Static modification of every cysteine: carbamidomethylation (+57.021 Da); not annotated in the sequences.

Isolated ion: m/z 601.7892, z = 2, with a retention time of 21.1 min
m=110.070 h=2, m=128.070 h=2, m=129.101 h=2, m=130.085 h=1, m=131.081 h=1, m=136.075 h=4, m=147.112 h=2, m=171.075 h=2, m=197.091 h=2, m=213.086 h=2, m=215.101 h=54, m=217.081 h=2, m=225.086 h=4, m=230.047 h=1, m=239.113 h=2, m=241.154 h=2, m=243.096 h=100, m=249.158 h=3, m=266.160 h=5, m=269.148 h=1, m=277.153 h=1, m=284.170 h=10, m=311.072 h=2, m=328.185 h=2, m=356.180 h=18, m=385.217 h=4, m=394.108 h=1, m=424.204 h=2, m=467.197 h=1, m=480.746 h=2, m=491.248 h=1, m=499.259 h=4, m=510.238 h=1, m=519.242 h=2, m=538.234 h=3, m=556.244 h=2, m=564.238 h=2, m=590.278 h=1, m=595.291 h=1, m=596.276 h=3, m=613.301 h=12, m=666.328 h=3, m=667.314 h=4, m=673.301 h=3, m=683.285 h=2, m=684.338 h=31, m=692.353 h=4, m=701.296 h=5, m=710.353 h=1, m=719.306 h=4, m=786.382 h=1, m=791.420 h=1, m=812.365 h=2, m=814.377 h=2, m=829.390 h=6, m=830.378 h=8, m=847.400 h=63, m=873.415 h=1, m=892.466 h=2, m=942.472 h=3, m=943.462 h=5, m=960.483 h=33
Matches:
* [Delta:H(2)C(2)]-SEIYANNTHK 0.85
Calculated mass: 1201.5728 Da
Explained intensity: 88%
From protein: Phosphate acetyltransferase (Fjoh_3529, A5FE25)
Organism: Flavobacterium johnsoniae
Observed mass: 1201.564 Da
Residues whose order the peaks leave open: S1-E2
Peak labels: {"y1+": 147.11, "y2+": 284.17, "y3+": 385.22, "y4+": 499.26, "y5+": 613.30, "y6+": 684.34, "y7+": 847.40, "y7++": 424.20, "y8+": 960.48, "y8++": 480.75, "b2+": 243.10, "b3+": 356.18, "b4+": 519.24, "b5+": 590.28, "y1-H2O+": 129.10, "y1-NH3+": 130.09, "y2-H2O+": 266.16, "y5-H2O+": 595.29, "y5-NH3+": 596.28, "y6-H2O+": 666.33, "y6-NH3+": 667.31, "y7-H2O+": 829.39, "y7-NH3+": 830.38, "y8-H2O+": 942.47, "y8-NH3+": 943.46, "b2-H2O+": 225.09, "a2+": 215.10, "a3+": 328.19, "a4+": 491.25, "int TH": 239.11, "int IY-CO": 249.16, "int IY": 277.15, "int NNTH": 467.20, "H immonium": 110.07, "Y immonium": 136.08}

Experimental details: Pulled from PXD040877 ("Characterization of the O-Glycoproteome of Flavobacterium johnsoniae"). The biological source of the sample is Flavobacterium johnsoniae UW101. The study characterises the O-glycoproteome of the gliding Bacteroidota bacterium Flavobacterium johnsoniae, identifying glycosylation sites and the major glycan structure. Cells were fractionated into membrane (cell envelope), soluble and culture fluid fractions. Each fraction was separated by SDS-PAGE into 12 bands and analysed. Conditions of this sample: strain: UW101; material: soluble fraction; extract: SDS-PAGE gel bands, trypsin digest. Protease for the digest: trypsin. Spectra were acquired on Orbitrap Fusion Lumos.